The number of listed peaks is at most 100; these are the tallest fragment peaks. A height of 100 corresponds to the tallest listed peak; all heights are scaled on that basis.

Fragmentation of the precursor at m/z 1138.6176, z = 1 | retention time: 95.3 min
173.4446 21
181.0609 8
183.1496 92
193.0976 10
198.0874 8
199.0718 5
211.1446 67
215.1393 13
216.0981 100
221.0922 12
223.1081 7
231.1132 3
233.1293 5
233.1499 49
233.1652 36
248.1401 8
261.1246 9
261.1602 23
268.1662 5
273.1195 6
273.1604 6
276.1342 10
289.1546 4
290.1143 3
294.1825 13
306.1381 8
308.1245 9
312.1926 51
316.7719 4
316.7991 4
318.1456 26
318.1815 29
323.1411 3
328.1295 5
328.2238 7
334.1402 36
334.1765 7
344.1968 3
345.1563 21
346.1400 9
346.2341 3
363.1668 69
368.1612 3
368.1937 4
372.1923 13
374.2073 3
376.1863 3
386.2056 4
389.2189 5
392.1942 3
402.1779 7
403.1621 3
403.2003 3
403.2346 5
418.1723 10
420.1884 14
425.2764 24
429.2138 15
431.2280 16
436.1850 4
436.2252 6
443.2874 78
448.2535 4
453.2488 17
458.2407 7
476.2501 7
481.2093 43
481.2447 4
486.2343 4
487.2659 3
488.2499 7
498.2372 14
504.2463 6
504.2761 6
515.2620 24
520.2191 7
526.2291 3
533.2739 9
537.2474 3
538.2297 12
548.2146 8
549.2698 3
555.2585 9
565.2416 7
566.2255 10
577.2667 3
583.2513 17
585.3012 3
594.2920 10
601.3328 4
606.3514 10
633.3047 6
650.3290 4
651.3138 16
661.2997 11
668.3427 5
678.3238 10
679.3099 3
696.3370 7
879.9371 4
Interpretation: SQFIGYPITL
Confidence: 0.50
Alternative assignments: SQFLGYPITL (confidence 0.50)
Mass alone cannot separate the I and L versions.
Measured neutral mass: 1137.610 Da
Fragment ions under the best match: 215.1393 = y2-H2O | 216.0981 = b2 | 233.1499 = y2 | 294.1825 = int(PIT-H2O) | 312.1926 = int(PIT) | 318.1456 = int(GYP) | 318.1815 = int(FIG) | 328.2238 = y3-H2O | 334.1765 = int(IGY) | 346.2341 = y3 | 363.1668 = b3 | 374.2073 = int(YPI) | 389.2189 = int(QFI) | 425.2764 = y4-H2O | 431.2280 = int(IGYP) | 443.2874 = y4 | 448.2535 = a4 | 476.2501 = b4 | 481.2447 = int(FIGY) | 515.2620 = b5-H2O | 533.2739 = b5 | 606.3514 = y5 | 668.3427 = a6 | 678.3238 = b6-H2O | 679.3099 = b6-NH3 | 696.3370 = b6

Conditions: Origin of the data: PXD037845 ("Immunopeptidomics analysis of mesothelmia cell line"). Organism of origin: Homo sapiens. The analysis was done without digesting the sample with a protease. Tandem mass spectra were obtained on Orbitrap Fusion.